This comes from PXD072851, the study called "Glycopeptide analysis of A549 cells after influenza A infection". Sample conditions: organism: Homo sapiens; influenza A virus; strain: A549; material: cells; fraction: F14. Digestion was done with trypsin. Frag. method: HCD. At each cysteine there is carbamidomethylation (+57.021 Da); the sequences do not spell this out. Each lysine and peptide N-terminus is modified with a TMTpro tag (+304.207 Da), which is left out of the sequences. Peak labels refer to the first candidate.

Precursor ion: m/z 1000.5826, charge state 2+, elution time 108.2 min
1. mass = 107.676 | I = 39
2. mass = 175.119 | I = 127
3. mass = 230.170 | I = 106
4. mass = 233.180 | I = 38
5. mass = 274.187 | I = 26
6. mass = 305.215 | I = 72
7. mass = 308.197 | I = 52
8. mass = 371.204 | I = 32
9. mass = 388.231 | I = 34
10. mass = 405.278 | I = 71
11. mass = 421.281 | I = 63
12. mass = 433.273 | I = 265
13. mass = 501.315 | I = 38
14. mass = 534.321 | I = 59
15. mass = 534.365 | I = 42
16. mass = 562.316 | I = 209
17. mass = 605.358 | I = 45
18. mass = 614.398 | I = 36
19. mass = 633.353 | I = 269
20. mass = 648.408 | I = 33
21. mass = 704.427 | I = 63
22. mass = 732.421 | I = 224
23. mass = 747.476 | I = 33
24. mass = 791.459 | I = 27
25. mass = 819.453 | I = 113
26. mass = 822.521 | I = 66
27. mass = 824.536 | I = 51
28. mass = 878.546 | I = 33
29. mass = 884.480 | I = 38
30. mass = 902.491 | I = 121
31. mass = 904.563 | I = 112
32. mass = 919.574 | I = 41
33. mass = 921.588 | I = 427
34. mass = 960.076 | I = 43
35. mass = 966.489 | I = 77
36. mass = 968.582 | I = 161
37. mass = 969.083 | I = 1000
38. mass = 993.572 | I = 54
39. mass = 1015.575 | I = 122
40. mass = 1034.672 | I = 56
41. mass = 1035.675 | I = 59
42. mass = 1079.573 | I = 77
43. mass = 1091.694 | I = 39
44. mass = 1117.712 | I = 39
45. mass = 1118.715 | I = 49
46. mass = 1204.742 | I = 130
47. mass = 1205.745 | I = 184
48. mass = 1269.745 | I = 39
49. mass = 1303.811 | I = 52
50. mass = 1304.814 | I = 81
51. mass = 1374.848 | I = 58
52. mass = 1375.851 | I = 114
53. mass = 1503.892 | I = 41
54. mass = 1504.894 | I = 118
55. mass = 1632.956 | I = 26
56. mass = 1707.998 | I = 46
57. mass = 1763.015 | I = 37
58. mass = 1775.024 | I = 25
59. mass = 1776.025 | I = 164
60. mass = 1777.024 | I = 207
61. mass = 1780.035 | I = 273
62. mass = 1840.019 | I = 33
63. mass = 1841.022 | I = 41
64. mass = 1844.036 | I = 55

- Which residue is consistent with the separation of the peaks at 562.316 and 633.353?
  They sit 71.037 apart, and that matches alanine (A) (residue mass 71.037).

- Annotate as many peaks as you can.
  y8 = 921.588; b3 = 633.353; b1 = 433.273; b4 = 732.421; b2 = 562.316; y11-CH4SO isotope = 1205.745; precursor-CH4SO++ = 968.582; y11-CH4SO = 1204.742; y1 = 175.119; b7-CH4SO = 1015.575; b6-CH4SO = 902.491; b5 = 819.453; y8-NH3 = 904.563; y12-CH4SO isotope = 1304.814; b6 = 966.489; b7 = 1079.573; cleaved tag = 305.215; a1 = 405.278; a4 = 704.427; int(IPPL) = 421.281; a2 = 534.321; y9 isotope = 1035.675; y13-CH4SO = 1374.848; y9 = 1034.672; int(IPP) = 308.197; y12-CH4SO = 1303.811; y7 = 824.536; y10-CH4SO isotope = 1118.715; a3 = 605.358; int(PPLLL) = 534.365; y14-CH4SO = 1503.892; y10-CH4SO = 1117.712; y4 = 501.315; y5 = 614.398; y3 = 388.231; int(PPLLLN) = 648.408; y3-NH3 = 371.204; a5 = 791.459; y2 = 274.187

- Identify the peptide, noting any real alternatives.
  QEAVSM[Oxidation]IPPLLLNVR (0.99)

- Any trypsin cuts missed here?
  Count: 0.